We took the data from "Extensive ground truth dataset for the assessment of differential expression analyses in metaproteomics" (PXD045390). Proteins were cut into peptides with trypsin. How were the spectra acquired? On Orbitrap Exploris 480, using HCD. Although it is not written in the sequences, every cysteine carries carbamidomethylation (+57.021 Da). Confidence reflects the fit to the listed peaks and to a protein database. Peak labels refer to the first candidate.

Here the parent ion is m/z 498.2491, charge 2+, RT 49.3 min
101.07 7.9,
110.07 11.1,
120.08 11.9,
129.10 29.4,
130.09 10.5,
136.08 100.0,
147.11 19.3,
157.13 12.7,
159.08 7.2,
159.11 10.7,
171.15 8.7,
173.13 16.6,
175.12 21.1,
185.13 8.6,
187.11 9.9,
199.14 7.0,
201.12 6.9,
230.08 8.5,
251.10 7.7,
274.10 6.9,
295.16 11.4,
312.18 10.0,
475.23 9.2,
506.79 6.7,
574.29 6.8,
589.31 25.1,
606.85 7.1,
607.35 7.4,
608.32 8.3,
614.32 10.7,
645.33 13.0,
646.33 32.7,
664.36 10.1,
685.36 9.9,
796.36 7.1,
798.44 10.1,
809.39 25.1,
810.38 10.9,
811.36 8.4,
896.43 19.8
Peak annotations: 175.12 = y(1), 589.31 = y(5), 295.16 = y(5)++, 646.33 = y(6), 809.39 = y(7), 896.43 = y(8), 187.11 = b(2), 475.23 = y(4)-NH3, 159.11 = a(2), 251.10 = int SY, 136.08 = imm. Y
Matches:
1. VSYGPGPYR (confidence 99%)
Mods: none
Precursor error: -3.6 ppm
Explained intensity: 48%
Backbone bonds with an ion: 5 of 8
Neutral mass: 994.484 Da